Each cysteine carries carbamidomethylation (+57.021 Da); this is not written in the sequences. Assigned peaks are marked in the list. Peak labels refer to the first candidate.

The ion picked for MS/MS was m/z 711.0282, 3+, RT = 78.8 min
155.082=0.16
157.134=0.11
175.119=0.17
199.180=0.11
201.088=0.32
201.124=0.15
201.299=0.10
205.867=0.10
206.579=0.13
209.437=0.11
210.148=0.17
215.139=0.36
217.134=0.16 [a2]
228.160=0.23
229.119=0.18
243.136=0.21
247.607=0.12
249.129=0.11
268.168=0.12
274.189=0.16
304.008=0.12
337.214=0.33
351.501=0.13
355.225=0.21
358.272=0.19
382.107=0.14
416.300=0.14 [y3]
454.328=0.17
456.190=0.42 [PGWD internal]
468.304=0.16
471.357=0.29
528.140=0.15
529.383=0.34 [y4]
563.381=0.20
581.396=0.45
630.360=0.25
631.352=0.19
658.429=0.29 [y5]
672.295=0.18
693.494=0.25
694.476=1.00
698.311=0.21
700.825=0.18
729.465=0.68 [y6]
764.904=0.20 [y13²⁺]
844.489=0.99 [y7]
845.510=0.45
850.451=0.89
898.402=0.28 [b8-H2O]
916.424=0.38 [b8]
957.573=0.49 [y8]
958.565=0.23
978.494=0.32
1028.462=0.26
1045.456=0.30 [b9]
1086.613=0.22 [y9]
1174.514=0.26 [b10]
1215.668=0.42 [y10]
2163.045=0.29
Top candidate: FPGWDIEAEELDAELLRK - 0.99
Modifications: none; Elemental formula: C97H147N23O31; Calculated monoisotopic mass: 2130.0633 Da; Precursor error: -0.3 ppm; Explained intensity: 35%; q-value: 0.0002; Protein's organism: Candida albicans; Precursor neutral mass: 2130.063 Da

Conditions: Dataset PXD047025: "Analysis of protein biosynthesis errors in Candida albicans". Sample from Candida albicans. Sample details: strain: T0; genotype: wild type; material: cells; medium: YPD; time: exponential phase (OD 1.0-1.5). Peptides were generated by digestion with trypsin. Analysis was carried out on Q Exactive.